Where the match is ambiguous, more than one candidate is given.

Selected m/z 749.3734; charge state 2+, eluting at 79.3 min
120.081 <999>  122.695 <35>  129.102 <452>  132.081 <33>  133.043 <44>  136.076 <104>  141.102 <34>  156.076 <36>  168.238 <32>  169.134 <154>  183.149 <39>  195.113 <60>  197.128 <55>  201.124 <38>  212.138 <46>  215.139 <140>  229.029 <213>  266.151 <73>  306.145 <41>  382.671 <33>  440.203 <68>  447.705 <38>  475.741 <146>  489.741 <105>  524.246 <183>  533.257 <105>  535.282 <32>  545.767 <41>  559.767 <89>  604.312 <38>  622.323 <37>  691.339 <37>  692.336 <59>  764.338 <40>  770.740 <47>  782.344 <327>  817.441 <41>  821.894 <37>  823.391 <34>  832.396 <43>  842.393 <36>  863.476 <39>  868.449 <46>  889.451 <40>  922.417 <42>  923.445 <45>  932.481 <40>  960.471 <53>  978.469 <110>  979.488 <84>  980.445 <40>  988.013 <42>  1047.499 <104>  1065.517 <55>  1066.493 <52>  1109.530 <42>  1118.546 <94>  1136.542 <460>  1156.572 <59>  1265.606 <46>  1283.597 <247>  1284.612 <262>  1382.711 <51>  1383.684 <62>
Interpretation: KSFTASC(cam)PVSAFVP
Reliability: very high, 99%
Elemental formula: C68H104N16O20S
Intensity explained: 55%
Protein: Oxaloacetate tautomerase FAHD1, mitochondrial (FAHD1, Q6P587)
Location: 120-133
Assigned peaks: 120.081 (F immonium), 1136.542 (b11), 782.344 (b7), 1283.597 (b12), 524.246 (b10-H2O(2+)), 215.139 (y2), 978.469 (b9), 533.257 (b10(2+)), 489.741 (b9(2+)), 1047.499 (b10-H2O), 1118.546 (b11-H2O), 559.767 (b11-H2O(2+)), 440.203 (b8(2+)), 1065.517 (b10), 197.128 (y2-H2O), 960.471 (b9-H2O), 1265.606 (b12-H2O), 133.043 (C(cam) immonium), 306.145 (int. SAF), 764.338 (b7-H2O), 604.312 (b6-H2O), 622.323 (b6), 382.671 (b7-H2O(2+)), 535.282 (b5)

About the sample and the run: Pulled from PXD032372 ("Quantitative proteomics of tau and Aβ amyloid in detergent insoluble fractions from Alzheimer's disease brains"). Organism: Homo sapiens. The proteins underwent Lys-N digestion. MS/MS on Orbitrap Eclipse, fragmentation by HCD.